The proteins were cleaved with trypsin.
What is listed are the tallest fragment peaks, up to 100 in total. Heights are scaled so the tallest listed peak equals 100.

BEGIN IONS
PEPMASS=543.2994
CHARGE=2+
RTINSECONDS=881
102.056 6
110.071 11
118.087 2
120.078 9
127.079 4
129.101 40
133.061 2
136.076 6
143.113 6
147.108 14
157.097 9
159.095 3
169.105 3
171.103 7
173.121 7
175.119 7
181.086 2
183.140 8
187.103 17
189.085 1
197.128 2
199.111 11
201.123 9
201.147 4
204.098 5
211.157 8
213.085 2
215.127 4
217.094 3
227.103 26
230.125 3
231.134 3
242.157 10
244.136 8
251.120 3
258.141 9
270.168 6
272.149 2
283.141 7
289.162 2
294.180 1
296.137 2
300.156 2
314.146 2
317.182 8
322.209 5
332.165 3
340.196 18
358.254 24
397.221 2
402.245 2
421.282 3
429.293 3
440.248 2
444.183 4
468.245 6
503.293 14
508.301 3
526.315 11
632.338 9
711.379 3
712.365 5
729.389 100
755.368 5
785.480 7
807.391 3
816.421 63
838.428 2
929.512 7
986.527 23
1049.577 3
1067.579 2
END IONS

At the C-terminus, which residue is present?
Arginine, symbol R.

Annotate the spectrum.
175.12 y1+, 289.16 y2+, 402.25 y3+, 503.29 y4+, 632.34 y5+, 729.39 y6+, 816.42 y7+, 929.51 y8+, 986.53 y9+, 157.10 b2+, 711.38 y6-H2O+, 712.37 y6-NH3+, 129.10 a2+, 201.12 internal IS, 227.10 internal PE, 102.06 Imm-E

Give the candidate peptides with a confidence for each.
1) VGISPETINR | 99%